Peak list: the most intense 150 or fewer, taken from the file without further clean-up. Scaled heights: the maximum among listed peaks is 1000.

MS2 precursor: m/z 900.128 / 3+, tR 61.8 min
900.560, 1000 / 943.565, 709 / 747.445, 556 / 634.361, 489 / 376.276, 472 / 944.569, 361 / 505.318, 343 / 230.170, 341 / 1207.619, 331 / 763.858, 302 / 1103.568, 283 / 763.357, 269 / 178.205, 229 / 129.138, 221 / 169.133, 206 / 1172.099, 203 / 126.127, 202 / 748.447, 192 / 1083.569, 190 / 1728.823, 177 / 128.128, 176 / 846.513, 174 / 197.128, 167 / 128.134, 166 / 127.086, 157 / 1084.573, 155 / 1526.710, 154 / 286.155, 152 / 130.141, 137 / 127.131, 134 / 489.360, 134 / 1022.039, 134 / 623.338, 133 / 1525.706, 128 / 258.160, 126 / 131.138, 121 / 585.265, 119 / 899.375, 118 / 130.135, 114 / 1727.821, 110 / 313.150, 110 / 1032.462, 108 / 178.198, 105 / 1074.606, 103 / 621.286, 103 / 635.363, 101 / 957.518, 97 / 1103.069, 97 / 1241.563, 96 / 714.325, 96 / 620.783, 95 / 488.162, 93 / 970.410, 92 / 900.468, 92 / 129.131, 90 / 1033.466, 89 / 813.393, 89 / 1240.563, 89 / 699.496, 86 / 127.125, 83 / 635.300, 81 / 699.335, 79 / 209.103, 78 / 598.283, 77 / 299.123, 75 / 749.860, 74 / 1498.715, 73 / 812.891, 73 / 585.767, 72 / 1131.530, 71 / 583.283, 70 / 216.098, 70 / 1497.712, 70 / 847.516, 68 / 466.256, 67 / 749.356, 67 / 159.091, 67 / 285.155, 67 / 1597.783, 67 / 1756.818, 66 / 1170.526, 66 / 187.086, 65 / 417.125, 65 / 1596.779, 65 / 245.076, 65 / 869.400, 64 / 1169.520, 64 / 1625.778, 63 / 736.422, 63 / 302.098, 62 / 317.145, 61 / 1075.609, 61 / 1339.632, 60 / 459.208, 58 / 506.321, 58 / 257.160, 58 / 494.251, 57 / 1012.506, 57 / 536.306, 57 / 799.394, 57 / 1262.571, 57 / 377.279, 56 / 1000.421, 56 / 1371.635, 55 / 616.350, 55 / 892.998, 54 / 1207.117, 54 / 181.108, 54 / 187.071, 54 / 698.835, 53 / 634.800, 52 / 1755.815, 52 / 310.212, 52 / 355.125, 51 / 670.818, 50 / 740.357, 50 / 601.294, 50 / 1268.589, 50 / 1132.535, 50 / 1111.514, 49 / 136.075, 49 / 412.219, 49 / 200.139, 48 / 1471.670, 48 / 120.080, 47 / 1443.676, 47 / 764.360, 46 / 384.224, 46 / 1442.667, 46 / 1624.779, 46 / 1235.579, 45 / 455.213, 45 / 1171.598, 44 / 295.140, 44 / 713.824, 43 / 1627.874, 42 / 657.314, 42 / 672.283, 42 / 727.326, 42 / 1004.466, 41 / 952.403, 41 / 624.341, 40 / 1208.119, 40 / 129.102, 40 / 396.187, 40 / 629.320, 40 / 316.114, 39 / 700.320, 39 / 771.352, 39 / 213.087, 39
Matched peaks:
376.276,y1
505.318,y2
634.361,y3
747.445,y4
846.513,y5
943.565,y6
1074.606,y7
1627.874,y12
1103.069,y16++
1171.598,y17++
1207.117,y18++
286.155,b2
494.251,b4
657.314,b5
698.835,b11++
1525.706,b12
763.357,b12++
1624.779,b13
812.891,b13++
1755.815,b14
616.350,y3-H2O
869.400,b14-H2O++
258.160,a2
466.256,a4
629.320,a5
1497.712,a12
1596.779,a13
1727.821,a14
310.212,PVL internal
455.213,PVEE internal
136.075,imm. Y
159.091,imm. W
230.170,cleaved tag
126.127,tag reporter
127.125,tag reporter
127.131,tag reporter
128.128,tag reporter
128.134,tag reporter
129.131,tag reporter
129.138,tag reporter
130.135,tag reporter
130.141,tag reporter
131.138,tag reporter
377.279,y1 isotope
506.321,y2 isotope
635.363,y3 isotope
699.335,b11++ isotope
748.447,y4 isotope
763.858,b12++ isotope
764.360,b12++ 2nd isotope
813.393,b13++ isotope
847.516,y5 isotope
944.569,y6 isotope
1075.609,y7 isotope
1498.715,a12 isotope
1526.710,b12 isotope
1597.783,a13 isotope
1625.778,b13 isotope
1728.823,a14 isotope
1756.818,b14 isotope
Matches:
* VWAHYEERPVEEVMPVLEEK(tmt): 99%
Mods: a TMT 6/10/11-plex tag on K20; Elemental formula: C120[13C]4H189N28[15N]O36S; Theoretical neutral mass: 2697.3675 Da; Backbone bonds with an ion: 14 of 19; Protein match: Staphylococcal nuclease domain-containing protein 1 (Snd1, Q78PY7); Organism: Mus musculus

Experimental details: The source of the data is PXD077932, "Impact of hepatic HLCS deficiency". Organism(s): Mus musculus. Experimental condition: run type: fraction series; material: liver; genotype: Hlcs floxed; time: 24 h fasted; tmt mix: eGFP-injected control and iCre-injected Hlcs liver knockout; fraction: 19. Peptides were produced with trypsin as the protease. MS/MS on Orbitrap Fusion Lumos, fragmentation by HCD.